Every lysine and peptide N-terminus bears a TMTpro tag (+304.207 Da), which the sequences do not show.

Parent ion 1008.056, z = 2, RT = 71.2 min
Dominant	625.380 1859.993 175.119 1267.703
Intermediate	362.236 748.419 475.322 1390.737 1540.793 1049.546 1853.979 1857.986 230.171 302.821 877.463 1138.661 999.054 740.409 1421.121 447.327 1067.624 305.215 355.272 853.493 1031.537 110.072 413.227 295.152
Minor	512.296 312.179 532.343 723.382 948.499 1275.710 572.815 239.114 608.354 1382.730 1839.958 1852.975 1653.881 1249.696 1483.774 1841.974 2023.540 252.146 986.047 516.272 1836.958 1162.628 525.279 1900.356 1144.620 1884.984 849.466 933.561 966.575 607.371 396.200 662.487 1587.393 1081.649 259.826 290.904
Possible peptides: {"GIGTDEATIIDIVTHR": 0.90}
PTMs: only the fixed ones | Chemical formula: C81[13C]7H148N22[15N]2O29 | Monoisotopic mass: 2014.1020 Da | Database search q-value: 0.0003 | Order not fixed by the main ion series: none
Explained peaks:
  110.072 immonium H
  175.119 y1
  239.114 TH internal
  295.152 y2-NH3
  305.215 intact tag
  312.179 y2
  362.236 b1
  396.200 y3-NH3
  413.227 y3
  447.327 a2
  475.322 b2
  512.296 y4
  532.343 b3
  607.371 y5-H2O
  608.354 y5-NH3
  625.380 y5
  723.382 y6-NH3
  740.409 y6
  748.419 b5
  849.466 a6
  853.493 y7
  877.463 b6
  948.499 b7
  966.575 y8
  999.054 precursor-H2O++
  1031.537 b8-H2O
  1049.546 b8
  1067.624 y9
  1138.661 y10
  1144.620 b9-H2O
  1162.628 b9
  1249.696 y11-H2O
  1267.703 y11
  1275.710 b10
  1382.730 y12
  1390.737 b11
  1483.774 y13
  1540.793 y14
  1653.881 y15

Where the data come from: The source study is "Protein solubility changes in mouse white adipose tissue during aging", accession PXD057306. Source species: Mus musculus. Tissue fractions run on short SDS gels, in-gel trypsin digestion, 18-plex TMT labeling, pooling, basic pH reverse phase fractionation; nano C18 90 min gradient, Q Exactive HF data-dependent HCD MS/MS. Sample conditions: run type: fraction series; material: white adipose tissue; fraction: basic pH reverse phase fraction 40. The enzyme used for digestion was trypsin. For these measurements the instrument was Q Exactive HF and fragmentation was done by HCD.